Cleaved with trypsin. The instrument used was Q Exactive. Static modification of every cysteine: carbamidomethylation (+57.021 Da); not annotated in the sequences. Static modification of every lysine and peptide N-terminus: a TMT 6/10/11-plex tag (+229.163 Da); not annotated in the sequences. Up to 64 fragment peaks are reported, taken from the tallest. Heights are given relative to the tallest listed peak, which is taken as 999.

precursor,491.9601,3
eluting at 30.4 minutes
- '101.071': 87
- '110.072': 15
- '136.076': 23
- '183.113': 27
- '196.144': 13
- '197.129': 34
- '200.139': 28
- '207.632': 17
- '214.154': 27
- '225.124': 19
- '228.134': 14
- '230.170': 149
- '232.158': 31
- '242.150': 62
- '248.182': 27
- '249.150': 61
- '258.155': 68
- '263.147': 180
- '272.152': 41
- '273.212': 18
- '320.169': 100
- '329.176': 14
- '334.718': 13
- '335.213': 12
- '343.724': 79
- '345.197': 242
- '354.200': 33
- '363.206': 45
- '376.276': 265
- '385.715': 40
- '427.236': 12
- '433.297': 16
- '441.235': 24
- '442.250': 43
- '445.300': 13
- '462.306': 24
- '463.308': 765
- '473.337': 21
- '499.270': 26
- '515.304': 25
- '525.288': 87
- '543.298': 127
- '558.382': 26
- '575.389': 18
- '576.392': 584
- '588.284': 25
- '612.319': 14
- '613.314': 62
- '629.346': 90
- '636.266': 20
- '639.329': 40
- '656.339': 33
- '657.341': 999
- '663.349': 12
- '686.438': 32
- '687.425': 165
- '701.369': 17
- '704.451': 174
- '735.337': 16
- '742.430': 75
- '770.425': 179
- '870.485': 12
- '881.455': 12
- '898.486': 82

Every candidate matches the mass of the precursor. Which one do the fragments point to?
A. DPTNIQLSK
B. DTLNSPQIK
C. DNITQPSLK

A (DPTNIQLSK).

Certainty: 99%
Ions assigned:
  376.276 y1
  463.308 y2
  232.158 y2++
  576.392 y3
  704.451 y4
  345.197 b1
  442.250 b2
  543.298 b3
  657.341 b4
  770.425 b5
  898.486 b6
  445.300 y2-H2O
  558.382 y3-H2O
  686.438 y4-H2O
  687.425 y4-NH3
  343.724 y4-H2O++
  525.288 b3-H2O
  639.329 b4-H2O
  881.455 b6-NH3
  515.304 a3
  629.346 a4
  742.430 a5
  870.485 a6
  200.139 int(NI-CO)
  214.154 int(IQ-CO)
  228.134 int(NI)
  242.150 int(IQ)
  101.071 imm(Q)
  230.170 intact tag